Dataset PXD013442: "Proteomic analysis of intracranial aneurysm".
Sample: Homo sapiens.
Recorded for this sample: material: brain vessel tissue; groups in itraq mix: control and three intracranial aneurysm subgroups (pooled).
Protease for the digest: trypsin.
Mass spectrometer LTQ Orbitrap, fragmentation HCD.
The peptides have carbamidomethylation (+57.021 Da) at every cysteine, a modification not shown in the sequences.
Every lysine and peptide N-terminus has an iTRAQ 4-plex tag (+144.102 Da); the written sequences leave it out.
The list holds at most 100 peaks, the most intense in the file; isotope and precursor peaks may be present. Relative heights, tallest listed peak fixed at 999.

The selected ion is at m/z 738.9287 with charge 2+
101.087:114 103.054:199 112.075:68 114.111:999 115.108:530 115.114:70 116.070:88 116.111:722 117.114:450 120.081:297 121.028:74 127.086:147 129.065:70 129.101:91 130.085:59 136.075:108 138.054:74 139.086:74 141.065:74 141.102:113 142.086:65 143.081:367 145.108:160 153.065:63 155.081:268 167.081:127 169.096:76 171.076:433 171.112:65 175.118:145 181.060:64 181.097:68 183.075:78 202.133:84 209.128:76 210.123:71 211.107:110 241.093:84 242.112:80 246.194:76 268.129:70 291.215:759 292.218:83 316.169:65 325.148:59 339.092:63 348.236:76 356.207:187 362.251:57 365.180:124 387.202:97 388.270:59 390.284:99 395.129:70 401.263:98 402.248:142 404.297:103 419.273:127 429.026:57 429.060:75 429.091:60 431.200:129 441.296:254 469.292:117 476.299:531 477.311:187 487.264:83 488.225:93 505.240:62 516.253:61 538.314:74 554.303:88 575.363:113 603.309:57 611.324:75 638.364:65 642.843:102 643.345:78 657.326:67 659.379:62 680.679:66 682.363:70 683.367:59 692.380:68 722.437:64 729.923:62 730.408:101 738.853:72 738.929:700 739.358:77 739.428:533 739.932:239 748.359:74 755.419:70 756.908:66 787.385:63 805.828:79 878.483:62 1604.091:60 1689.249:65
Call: GPGLSQAFVGQK 90%
Mods: only the fixed ones
Molecular formula: C61[13C]6H109N17[15N]2O18
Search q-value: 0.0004
Protein match: Filamin-C (FLNC, Q14315)
Neutral mass: 1475.843 Da
Residues whose order the peaks leave open: P2-G3, S5-A7
Annotated peaks: [(114.111, "reporter"), (291.215, "y1"), (116.111, "reporter"), (738.929, "parent++"), (739.428, "parent++ 13C"), (476.299, "y3"), (115.108, "reporter"), (117.114, "reporter"), (120.081, "imm(F)"), (441.296, "a4"), (739.932, "parent++ 13C2"), (356.207, "b3"), (402.248, "y2-NH3"), (419.273, "y2"), (469.292, "b4"), (575.363, "y4"), (730.408, "parent-NH3++"), (401.263, "y2-H2O"), (202.133, "b1"), (292.218, "y1 13C"), (538.314, "b5-H2O"), (115.114, "reporter"), (755.419, "b7"), (638.364, "y11++"), (722.437, "y5"), (729.923, "parent-H2O++")]